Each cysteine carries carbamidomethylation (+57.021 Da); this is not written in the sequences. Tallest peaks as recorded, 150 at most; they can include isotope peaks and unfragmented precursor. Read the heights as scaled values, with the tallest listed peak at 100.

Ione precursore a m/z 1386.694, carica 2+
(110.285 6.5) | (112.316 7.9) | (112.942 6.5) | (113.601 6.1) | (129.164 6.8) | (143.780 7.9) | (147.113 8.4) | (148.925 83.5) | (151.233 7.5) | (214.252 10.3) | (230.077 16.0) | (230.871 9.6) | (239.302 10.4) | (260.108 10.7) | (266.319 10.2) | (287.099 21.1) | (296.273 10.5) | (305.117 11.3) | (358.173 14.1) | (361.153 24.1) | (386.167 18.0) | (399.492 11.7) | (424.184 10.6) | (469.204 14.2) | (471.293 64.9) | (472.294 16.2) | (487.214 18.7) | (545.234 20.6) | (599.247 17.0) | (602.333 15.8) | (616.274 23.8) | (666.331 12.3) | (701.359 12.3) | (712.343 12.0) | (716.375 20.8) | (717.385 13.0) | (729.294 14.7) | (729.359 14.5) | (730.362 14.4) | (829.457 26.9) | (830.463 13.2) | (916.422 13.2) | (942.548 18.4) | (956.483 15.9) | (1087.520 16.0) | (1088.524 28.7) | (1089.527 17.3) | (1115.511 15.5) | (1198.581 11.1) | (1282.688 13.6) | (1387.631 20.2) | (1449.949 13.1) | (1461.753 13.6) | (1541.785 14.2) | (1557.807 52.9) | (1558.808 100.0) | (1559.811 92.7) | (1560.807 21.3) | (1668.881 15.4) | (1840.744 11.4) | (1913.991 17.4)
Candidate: NDGVTMQIGQAVPGFN[Deamidated]EALLNMPVGAK [likely, 75%]; NDGVTMQIGQAVPGFNEALLNMPVGAK at M+1 [long shot, 15%]
A deamidated peptide is hard to tell from a heavier isotope of the unmodified one.
Measured neutral mass: 2771.373 Da
Assignments (first sequence): 1558.808 -> y15, 1559.811 -> y15 iso1, 471.293 -> y5, 829.457 -> y8, 361.153 -> internal TMQ, 1560.807 -> y15 iso2, 287.099 -> b3, 716.375 -> y7, 487.214 -> b5, 942.548 -> y9, 386.167 -> b4, 1913.991 -> y19, 472.294 -> y5 iso1, 230.077 -> b2, 1087.520 -> a11, 602.333 -> y6, 1115.511 -> b11, 729.294 -> b7-NH3, 469.204 -> b5-H2O, 1541.785 -> y15-NH3, 358.173 -> a4, 1461.753 -> y14, 916.422 -> b9, 830.463 -> y8 iso1, 260.108 -> internal MQ, 147.113 -> y1

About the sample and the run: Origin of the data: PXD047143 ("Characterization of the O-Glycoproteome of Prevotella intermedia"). The biological source of the sample is Prevotella intermedia ATCC 25611 = DSM 20706. Sample conditions: strain: ATCC 25611. The digestion used trypsin. The instrument in this experiment was Orbitrap Fusion Lumos.